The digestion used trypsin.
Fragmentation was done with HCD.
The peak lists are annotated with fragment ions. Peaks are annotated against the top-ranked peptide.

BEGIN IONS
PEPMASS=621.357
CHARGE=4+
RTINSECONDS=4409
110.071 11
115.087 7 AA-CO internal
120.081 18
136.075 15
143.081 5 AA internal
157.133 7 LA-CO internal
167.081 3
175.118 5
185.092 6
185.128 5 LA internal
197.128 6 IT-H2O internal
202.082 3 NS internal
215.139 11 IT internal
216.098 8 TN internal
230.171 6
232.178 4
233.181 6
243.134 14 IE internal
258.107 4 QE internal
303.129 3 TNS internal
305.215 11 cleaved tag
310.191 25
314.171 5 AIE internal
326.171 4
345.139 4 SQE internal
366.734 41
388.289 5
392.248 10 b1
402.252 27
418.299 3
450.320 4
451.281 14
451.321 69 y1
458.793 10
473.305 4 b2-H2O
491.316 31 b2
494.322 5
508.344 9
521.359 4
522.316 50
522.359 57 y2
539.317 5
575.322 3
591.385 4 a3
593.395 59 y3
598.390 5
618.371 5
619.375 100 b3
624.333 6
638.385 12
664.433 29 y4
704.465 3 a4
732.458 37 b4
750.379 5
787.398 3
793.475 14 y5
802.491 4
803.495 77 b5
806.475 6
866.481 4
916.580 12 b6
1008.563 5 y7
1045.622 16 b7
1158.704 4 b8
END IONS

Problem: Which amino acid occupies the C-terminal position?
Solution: Lysine [K].

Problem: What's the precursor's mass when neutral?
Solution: Take the m/z, subtract 1.00728, multiply what remains by 4, and you get 2481.399 Da.

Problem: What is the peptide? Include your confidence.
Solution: [TMTpro]-SVQLAIEITTNSQEAAAK[TMTpro] - 0.99

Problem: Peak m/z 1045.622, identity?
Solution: The peak at m/z 1045.622 is b7: the first 7 residues (SVQLAIE), charge 1+.

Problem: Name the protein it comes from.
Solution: Major vault protein (MVP, Q14764), residues 657 to 674.

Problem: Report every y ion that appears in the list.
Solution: y1, y2, y3, y4, y5 and y7.

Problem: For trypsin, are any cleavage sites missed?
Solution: No site was missed.